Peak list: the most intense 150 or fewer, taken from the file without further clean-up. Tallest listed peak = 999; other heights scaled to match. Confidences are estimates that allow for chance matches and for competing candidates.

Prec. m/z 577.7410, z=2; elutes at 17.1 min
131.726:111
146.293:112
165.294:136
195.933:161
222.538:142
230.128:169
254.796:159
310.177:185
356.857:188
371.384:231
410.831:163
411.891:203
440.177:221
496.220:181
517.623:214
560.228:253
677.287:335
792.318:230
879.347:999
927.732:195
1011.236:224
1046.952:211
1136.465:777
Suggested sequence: QFSDDDHYK
Est. probability: 99%
Monoisotopic mass: 1153.4676 Da; Precursor error: -0.1 ppm; Matched intensity: 34%; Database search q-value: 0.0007; Organism: Staphylococcus aureus; Neutral mass: 1153.467 Da; Order taken from the database: Q1-F2, D5-H7, Y8-K9
Labelled peaks:
| m/z | ion |
|---|---|
| 310.177 | y(2)+ |
| 677.287 | y(5)+ |
| 792.318 | y(6)+ |
| 879.347 | y(7)+ |
| 440.177 | y(7)++ |

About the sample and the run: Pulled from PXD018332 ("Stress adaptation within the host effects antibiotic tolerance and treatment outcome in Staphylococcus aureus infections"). Sample: Staphylococcus aureus. The study asks how host-mediated stress (acidic pH, neutrophils, murine abscesses) and antibiotic treatment promote antibiotic-tolerant persisters in Staphylococcus aureus. Proteomics of insoluble protein fractions was used to link protein aggregation with dormancy and regrowth. Sample details: extract: insoluble protein fraction, trypsin digest. Digestion protease: trypsin. Acquisition was done on Q Exactive.